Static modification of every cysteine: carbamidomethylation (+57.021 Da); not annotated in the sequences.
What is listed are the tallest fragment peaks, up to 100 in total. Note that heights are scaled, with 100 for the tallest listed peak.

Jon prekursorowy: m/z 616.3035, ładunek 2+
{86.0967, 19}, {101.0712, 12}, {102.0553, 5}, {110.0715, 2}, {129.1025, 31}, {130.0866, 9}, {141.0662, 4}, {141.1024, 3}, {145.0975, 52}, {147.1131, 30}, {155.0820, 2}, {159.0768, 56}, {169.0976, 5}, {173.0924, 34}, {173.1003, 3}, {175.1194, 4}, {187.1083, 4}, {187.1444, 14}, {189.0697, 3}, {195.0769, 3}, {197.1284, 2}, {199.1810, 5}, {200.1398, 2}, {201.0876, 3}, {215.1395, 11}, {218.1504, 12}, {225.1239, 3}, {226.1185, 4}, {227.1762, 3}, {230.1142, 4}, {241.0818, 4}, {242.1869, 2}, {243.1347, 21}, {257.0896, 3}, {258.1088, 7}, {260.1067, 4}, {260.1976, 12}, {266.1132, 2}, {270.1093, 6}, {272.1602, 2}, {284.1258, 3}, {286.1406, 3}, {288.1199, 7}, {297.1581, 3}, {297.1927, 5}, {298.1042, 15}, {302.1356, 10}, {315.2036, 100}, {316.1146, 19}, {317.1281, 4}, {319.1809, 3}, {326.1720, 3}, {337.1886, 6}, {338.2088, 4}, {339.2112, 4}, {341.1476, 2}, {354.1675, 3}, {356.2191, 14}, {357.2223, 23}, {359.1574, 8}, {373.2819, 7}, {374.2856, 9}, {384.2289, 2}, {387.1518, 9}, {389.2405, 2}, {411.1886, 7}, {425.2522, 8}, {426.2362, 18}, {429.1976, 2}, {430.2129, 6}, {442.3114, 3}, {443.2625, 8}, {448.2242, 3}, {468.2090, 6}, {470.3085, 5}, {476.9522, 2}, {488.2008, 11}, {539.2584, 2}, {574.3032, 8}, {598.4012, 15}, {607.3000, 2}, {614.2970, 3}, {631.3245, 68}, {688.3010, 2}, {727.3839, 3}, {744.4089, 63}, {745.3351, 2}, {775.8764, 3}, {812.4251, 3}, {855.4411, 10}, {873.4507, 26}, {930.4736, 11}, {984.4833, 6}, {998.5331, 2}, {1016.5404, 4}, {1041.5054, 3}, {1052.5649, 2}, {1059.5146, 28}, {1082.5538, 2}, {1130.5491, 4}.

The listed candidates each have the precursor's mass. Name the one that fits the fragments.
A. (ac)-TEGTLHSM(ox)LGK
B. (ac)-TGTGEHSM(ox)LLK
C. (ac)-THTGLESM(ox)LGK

B, peptide (ac)-TGTGEHSM(ox)LLK. Match counts for b and y ions: 1 for A, 10 for B and 1 for C.

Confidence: confident
Annotation: y1 +K = 147.1131 | y2 +L = 260.1976 | y3 +L = 373.2819 | y6 +HSM(ox) = 744.4089 | y7 +E = 873.4507 | y8 +G = 930.4736 | b2 +(ac)-TG = 201.0876 | b3 +T = 302.1356 | b4 +G = 359.1574 | b5 +E = 488.2008 | y1-H2O = 129.1025 | y1-NH3 = 130.0866 | y2-H2O = 242.1869 | y6-NH3 = 727.3839 | y7-H2O = 855.4411 | b3-H2O = 284.1258 | b4-H2O = 341.1476 | a2 = 173.0924 | parent-H2O^2 = 607.3000 | int(TGE-H2O) = 270.1093 | int(TGE) = 288.1199 | imm(L/I) = 86.0967 | imm(E) = 102.0553 | imm(H) = 110.0715